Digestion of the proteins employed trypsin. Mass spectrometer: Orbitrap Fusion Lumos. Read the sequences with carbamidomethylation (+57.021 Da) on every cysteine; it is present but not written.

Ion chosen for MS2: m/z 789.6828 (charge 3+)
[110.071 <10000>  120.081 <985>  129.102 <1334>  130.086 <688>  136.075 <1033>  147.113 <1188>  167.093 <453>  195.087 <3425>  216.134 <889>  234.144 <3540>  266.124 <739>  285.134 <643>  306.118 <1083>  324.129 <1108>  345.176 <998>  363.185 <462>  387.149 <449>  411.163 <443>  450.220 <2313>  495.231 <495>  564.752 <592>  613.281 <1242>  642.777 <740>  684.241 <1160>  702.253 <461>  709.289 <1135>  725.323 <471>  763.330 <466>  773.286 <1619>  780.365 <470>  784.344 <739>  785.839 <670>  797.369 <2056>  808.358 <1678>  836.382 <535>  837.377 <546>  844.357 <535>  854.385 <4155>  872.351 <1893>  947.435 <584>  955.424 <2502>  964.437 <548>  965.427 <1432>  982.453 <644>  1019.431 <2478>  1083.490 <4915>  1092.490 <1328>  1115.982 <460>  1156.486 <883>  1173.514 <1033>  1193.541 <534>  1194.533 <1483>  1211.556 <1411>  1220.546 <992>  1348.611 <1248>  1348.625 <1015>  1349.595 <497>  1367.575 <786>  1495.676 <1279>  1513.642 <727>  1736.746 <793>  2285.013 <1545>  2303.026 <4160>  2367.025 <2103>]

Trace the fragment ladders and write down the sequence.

The precursor ion at m/z 789.6828 carries charge 3+, so its neutral mass is 2366.027 Da.

Reading from the C-terminal end, the y series starts at water plus a proton (19.018):
y1 147.113: +128.095 = K
y2 234.144: +87.031 = S
y3 363.185: +129.041 = E
y4 450.220: +87.035 = S
y5 613.281: +163.061 = Y
y7 797.369: +184.088 = maybe P + S; order not shown
y8 854.385: +57.016 = G
y9 982.453: +128.068 = Q
y10 1083.490: +101.037 = T
y11 1211.556: +128.066 = Q
y12 1348.611: +137.055 = H
y13 1495.676: +147.065 = F
Gap from the last y ion to MH+: 871.36 = a stretch of undetermined residues

Stepping through the b ions from the N-terminus, beginning from a proton (1.007):
b2 195.087: +194.080 = maybe G + H; order not shown
b3 324.129: +129.042 = E
b4 411.163: +87.034 = S
b ion 702.253: +291.090 = maybe C(+57.02) + M; order not shown
b ion 773.286: +71.033 = A
b ion 872.351: +99.065 = V
b ion 1019.431: +147.080 = F
b ion 1156.486: +137.055 = H
b ion 1513.642: +357.156 = a stretch of undetermined residues

Together the steps give [194.080 Da]ES[291.090 Da]AVFHQTQG[184.088 Da]YSESK, with each open stretch written as its mass.

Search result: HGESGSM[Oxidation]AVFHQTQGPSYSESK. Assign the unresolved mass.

- HG: calculated 194.080, observed 194.080
- GSM[Oxidation]: calculated 291.089, observed 291.090
- PS: calculated 184.085, observed 184.088
Its calculated mass is 2366.023 Da, and the precursor gives 2366.027.

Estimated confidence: confident
Fragment assignments: 147.113 [y1 +K] | 234.144 [y2 +S] | 363.185 [y3 +E] | 450.220 [y4 +S] | 613.281 [y5 +Y] | 797.369 [y7 +PS] | 854.385 [y8 +G] | 982.453 [y9 +Q] | 1083.490 [y10 +T] | 1211.556 [y11 +Q] | 1348.611 [y12 +H] | 1495.676 [y13 +F] | 195.087 [b2 +HG] | 324.129 [b3 +E] | 411.163 [b4 +S] | 702.253 [b7 +GSM[Oxidation]] | 773.286 [b8 +A] | 387.149 [b8(2+)] | 872.351 [b9 +V] | 1019.431 [b10 +F] | 1156.486 [b11 +H] | 642.777 [b12(2+) +Q] | 1513.642 [b14 +TQ] | 785.839 [b15(2+) +G] | 129.102 [y1-H2O] | 130.086 [y1-NH3] | 216.134 [y2-H2O] | 345.176 [y3-H2O] | 836.382 [y8-H2O] | 837.377 [y8-NH3] | 964.437 [y9-H2O] | 965.427 [y9-NH3] | 1193.541 [y11-H2O] | 1194.533 [y11-NH3] | 306.118 [b3-H2O] | 684.241 [b7-H2O] | 709.289 [b8-CH4SO] | 808.358 [b9-CH4SO] | 955.424 [b10-CH4SO] | 1092.490 [b11-CH4SO] | 1220.546 [b12-CH4SO] | 1367.575 [b13-H2O] | 1736.746 [b17-H2O] | 167.093 [a2] | 844.357 [a9] | 2367.025 [precursor] | 266.124 [int. HQ] | 285.134 [int. FH] | 495.231 [int. HQTQ] | 110.071 [imm(H)] | 120.081 [imm(F)] | 136.075 [imm(Y)]